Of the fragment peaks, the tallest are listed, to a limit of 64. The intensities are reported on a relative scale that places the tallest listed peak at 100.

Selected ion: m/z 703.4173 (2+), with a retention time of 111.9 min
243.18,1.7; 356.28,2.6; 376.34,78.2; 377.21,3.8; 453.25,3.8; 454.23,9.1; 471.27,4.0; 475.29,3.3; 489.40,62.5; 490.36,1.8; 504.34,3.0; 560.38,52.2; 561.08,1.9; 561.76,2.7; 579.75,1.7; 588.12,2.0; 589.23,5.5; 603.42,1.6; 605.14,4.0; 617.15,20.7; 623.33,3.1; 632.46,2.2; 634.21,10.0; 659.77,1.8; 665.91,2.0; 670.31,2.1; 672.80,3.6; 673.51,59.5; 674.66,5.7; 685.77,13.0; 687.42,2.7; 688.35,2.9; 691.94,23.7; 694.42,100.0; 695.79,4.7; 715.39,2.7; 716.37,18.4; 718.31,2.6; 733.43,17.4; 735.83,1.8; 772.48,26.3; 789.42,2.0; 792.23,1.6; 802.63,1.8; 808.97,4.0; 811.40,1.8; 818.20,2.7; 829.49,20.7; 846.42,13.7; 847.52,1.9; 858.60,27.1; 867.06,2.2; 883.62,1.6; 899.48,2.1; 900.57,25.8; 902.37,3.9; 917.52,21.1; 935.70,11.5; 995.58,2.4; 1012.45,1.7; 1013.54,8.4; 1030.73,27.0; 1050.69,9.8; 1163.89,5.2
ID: QNLDYVLALK[TMT6plex] (prob. 99%)
Calculated mass: 1404.8180 Da; Precursor mass error: +1.5 ppm; Share of listed intensity explained: 79%; Protein: 40S ribosomal protein S9-2 (PAPYR_5108, A0ABQ8UIJ8); Observed mass: 1404.820 Da
Peak identities:
mz,ion
376.34,y1+
489.40,y2+
560.38,y3+
673.51,y4+
772.48,y5+
935.70,y6+
1050.69,y7+
1163.89,y8+
243.18,b2+
356.28,b3+
471.27,b4+
634.21,b5+
733.43,b6+
846.42,b7+
917.52,b8+
1030.73,b9+
453.25,b4-H2O+
454.23,b4-NH3+
715.39,b6-H2O+
716.37,b6-NH3+
829.49,b7-NH3+
899.48,b8-H2O+
900.57,b8-NH3+
1013.54,b9-NH3+
694.42,p-H2O++
377.21,y1+ M+1
490.36,y2+ M+1
674.66,y4+ M+1
847.52,b7+ M+1

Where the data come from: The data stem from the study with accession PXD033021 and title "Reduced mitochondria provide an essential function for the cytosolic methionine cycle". Sample from Paratrimastix pyriformis. The protein sample was treated with trypsin for digestion. MS instrument: Orbitrap Fusion | fragmentation: CID. Fragment masses are of low resolution, good to about 0.5 m/z.